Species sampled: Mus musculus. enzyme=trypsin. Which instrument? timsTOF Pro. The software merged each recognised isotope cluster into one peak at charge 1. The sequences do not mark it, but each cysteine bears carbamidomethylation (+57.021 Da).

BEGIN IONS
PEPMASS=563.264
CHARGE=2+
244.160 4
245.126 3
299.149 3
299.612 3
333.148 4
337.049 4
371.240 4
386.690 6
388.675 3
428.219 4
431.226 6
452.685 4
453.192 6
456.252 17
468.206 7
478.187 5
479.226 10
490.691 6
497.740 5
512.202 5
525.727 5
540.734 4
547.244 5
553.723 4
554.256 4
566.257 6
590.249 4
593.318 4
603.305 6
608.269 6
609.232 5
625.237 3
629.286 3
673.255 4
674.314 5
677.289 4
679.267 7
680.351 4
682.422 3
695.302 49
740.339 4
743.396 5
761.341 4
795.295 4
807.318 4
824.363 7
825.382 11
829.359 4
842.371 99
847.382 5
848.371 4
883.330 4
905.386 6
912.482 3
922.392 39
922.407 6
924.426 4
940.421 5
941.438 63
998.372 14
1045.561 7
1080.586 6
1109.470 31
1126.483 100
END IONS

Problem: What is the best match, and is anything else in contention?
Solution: SPVFSENMSK (high, 99%)

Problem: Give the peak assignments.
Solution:
431.226  b4
479.226  y4
554.256  precursor-H2O^2+
608.269  y5
629.286  b6-H2O
674.314  int. PVFSEN
677.289  y6-H2O
695.302  y6
761.341  b7
824.363  y7-H2O
842.371  y7
941.438  y8

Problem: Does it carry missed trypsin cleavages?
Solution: None present.

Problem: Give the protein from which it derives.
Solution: Outer dynein arm-docking complex subunit 2 (Odad2, B2RY50), residues 300 to 309.

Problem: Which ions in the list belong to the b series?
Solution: b4 and b7.